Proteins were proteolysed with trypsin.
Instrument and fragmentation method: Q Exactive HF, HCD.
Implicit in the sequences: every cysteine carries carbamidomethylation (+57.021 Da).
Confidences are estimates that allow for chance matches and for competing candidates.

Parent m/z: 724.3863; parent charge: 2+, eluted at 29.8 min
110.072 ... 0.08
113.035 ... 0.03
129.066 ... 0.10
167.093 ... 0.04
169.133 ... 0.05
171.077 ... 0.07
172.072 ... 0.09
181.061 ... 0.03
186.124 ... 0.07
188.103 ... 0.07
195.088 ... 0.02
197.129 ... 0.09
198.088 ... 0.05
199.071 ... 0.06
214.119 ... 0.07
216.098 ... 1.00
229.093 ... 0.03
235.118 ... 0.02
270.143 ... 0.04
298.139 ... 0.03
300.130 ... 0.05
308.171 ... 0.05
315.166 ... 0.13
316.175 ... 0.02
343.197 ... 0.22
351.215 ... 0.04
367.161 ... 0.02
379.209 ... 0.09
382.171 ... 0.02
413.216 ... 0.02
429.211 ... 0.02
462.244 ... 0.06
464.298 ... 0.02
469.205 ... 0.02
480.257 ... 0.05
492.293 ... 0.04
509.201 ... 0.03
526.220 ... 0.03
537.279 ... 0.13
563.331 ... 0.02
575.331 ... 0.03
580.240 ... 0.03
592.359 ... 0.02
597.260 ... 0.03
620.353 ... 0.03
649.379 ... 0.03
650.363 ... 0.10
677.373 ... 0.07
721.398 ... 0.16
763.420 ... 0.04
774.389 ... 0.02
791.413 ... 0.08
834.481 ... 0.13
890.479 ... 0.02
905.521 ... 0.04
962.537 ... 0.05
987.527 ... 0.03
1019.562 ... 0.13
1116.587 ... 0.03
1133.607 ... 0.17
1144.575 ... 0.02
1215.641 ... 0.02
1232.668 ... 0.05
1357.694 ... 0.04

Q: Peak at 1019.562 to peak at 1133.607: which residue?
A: The spacing comes out at 114.045. That corresponds to asparagine (N), residue mass 114.043.

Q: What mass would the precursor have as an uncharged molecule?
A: M = (m/z − 1.00728) × 2 = 1446.758 Da.

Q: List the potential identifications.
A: TNVNGGAIALGHPVGA (prob. 0.99)

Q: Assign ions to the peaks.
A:
110.072  H immonium
129.066  y(2)-H2O
167.093  int(GH-CO)
169.133  int(PV-CO)
172.072  int(NG)
186.124  int(NV-CO)
188.103  a(2)
195.088  int(GH)
197.129  int(PV)
198.088  b(2)-H2O
199.071  b(2)-NH3
214.119  int(NV)
216.098  b(2)
229.093  int(NGG)
235.118  int(HP)
298.139  b(3)-NH3
300.130  int(NGGA)
308.171  int(LGH)
315.166  b(3)
343.197  y(4)
379.209  int(ALGH)
429.211  b(4)
469.205  b(5)-NH3
480.257  y(5)
526.220  b(6)-NH3
537.279  y(6)
597.260  b(7)-NH3
650.363  y(7)
721.398  y(8)
834.481  y(9)
905.521  y(10)
962.537  y(11)
1019.562  y(12)
1116.587  y(13)-NH3
1133.607  y(13)
1215.641  y(14)-NH3
1232.668  y(14)